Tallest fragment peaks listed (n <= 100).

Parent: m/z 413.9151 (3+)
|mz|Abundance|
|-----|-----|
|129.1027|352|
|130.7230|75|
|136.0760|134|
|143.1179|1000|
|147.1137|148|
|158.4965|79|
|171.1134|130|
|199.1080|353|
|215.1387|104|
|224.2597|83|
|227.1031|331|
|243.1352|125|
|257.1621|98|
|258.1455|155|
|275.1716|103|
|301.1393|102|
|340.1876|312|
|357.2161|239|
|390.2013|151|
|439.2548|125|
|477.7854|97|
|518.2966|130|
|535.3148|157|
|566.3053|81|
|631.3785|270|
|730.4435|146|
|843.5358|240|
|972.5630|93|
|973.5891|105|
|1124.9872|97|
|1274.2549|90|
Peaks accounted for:
147.1137	y1 +K
275.1716	y2 +Q
390.2013	y3 +D
518.2966	y4 +K
631.3785	y5 +L
730.4435	y6 +V
843.5358	y7 +L
972.5630	y8 +E
535.3148	y9++ +P
171.1134	b2 +GI
129.1027	y1-H2O
257.1621	y2-H2O
258.1455	y2-NH3
357.2161	y6-NH3++
477.7854	y8-H2O++
143.1179	a2
199.1080	internal PE-CO
215.1387	internal EL-CO
227.1031	internal PE
243.1352	internal EL
340.1876	internal IPE
439.2548	internal PELV
Shortlist:
1. GIPELVLKDQK (99%)
Elemental formula: C56H98N14O17 | Error: +0.0 ppm | Bond coverage: 9 of 10 | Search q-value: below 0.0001 | Order not shown by the fragments: G1-I2

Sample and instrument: Material from Mus musculus was analysed. The digesting enzyme was trypsin. Note that the data were acquired on Orbitrap Exploris 480 with HCD fragmentation.